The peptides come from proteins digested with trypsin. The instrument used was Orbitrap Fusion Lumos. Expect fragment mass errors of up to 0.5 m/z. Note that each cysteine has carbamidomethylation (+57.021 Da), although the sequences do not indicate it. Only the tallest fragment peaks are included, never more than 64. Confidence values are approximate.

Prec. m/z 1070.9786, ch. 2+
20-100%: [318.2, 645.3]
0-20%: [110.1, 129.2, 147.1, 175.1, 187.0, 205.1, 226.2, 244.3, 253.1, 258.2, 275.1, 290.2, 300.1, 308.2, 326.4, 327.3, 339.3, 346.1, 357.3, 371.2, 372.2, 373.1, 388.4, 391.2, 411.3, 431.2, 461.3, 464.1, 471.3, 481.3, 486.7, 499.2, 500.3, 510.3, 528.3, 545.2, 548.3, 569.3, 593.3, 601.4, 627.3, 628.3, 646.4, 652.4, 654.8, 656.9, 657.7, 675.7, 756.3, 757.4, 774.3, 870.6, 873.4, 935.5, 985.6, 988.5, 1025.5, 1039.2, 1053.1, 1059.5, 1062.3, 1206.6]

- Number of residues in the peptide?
  Peptide length = 19 residues.

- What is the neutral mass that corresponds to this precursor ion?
  It is 2139.943 Da, since (m/z − 1.00728) × 2 gives that value.

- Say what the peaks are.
  129.2: y1-H2O+, 147.1: y1+, 258.2: y2-NH3+, 275.1: y2+, 290.2: a3+, 300.1: b3-H2O+, 318.2: b3+, 346.1: y3+, 431.2: b4+, 461.3: y4+, 528.3: b5-NH3+, 545.2: b5+, 548.3: y5+, 627.3: y6-H2O+, 645.3: y6+, 756.3: y7-H2O+, 774.3: y7+, 873.4: y8+, 935.5: b8+, 988.5: y9+, 1059.5: y10+, 1206.6: y11+

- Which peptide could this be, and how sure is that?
  IGM(ox)LNEM(ox)NFADVEPSDAQK
Reliability: confident